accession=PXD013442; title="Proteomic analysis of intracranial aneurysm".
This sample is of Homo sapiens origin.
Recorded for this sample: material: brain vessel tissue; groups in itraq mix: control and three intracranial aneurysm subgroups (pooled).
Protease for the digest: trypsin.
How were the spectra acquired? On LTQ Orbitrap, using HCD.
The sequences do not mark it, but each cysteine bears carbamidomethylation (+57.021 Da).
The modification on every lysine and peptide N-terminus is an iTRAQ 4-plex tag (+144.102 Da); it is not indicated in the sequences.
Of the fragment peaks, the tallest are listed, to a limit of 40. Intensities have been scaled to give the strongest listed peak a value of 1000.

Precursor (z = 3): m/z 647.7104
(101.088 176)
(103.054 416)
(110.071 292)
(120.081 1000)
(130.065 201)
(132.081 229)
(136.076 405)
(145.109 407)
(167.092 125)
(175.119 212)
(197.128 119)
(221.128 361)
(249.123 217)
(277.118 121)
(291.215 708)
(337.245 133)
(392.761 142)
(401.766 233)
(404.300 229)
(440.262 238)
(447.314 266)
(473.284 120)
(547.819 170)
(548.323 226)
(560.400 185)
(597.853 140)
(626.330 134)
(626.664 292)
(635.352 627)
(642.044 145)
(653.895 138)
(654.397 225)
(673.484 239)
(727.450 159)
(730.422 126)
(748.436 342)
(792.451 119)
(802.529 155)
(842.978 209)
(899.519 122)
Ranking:
#1 ITFELVYEELLKR (99%)
Modifications: only the fixed ones
Molecular formula: C86[13C]6H149N19[15N]2O24
Mass error: -6.8 ppm
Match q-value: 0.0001
Organism: Homo sapiens
Neutral mass: 1940.109 Da
Residues the ladder does not order: I1-E4, Y7-E8
Fragment matches: 120.08 is imm(F), 635.35 is b4, 145.11 is whole tag, 136.08 is imm(Y), 221.13 is int TF-CO, 748.44 is b5, 447.31 is y2, 673.48 is y4, 401.77 is y5++, 548.32 is y7++ M+1, 249.12 is int TF, 175.12 is y1, 560.40 is y3, 547.82 is y7++, 802.53 is y5, 642.04 is p-NH3+++, 392.76 is y5-H2O++, 653.90 is y9++, 337.25 is y4++, 730.42 is b5-H2O, 277.12 is int FE